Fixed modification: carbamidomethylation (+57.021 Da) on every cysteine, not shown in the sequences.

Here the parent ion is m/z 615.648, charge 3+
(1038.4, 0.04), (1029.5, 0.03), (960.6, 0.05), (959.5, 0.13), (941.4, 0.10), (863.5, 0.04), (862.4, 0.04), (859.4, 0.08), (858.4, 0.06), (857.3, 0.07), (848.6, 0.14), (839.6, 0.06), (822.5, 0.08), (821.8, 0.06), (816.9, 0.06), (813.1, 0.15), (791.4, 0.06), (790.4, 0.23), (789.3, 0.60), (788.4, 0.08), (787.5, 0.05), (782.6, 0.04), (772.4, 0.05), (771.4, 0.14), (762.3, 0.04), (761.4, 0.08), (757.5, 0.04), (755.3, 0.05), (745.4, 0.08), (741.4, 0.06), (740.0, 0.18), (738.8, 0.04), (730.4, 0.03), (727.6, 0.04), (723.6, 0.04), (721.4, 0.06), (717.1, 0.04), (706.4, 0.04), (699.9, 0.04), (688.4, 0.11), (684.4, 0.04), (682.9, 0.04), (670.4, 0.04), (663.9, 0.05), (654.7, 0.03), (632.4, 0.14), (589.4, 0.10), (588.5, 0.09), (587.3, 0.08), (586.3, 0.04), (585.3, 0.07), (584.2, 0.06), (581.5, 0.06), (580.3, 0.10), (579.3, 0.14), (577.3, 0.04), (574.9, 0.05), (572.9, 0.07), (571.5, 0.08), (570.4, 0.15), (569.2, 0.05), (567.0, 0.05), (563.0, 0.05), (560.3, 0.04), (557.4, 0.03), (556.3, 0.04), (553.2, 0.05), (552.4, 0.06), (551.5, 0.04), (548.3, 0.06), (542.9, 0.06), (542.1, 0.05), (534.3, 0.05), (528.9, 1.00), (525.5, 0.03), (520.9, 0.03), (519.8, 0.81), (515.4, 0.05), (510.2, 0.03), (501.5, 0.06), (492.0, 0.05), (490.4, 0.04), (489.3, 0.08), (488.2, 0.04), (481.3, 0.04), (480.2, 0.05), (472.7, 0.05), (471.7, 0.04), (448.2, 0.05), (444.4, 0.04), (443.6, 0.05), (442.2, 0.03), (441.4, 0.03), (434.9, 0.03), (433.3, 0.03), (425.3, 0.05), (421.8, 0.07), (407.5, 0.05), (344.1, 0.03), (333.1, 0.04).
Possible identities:
- MADKLETPPTELADVSK: 0.99
Modifications: none; Molecular formula: C79H133N19O29S; Calculated monoisotopic mass: 1843.9237 Da; Bonds covered: 7 of 16; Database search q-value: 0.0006; Precursor neutral mass: 1843.922 Da; Order not fixed by the main ion series: M1-E6, T10-E11, L12-A13, V15-K17
Assignments: y3 at 333.1, y4 at 448.2, y10-18(2+) at 519.8, y10(2+) at 528.9, y11-18(2+) at 570.4, y11(2+) at 579.3, y6 at 632.4, b6 at 688.4, b7-18 at 771.4, b7 at 789.3, b7 13C at 790.4, y15-18(2+) at 813.1, y16-18(2+) at 848.6, y8 at 862.4, y9 at 959.5, y9 13C at 960.6

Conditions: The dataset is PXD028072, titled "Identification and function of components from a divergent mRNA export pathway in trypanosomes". Derived from Trypanosoma cruzi Dm28c. Conditions of this sample: strain: Dm28c; treatment: pull-down bait TcSub2. The sample was digested using trypsin. MS used: LTQ Orbitrap XL ETD. Fragments were measured at unit resolution, so match them within 0.5 m/z.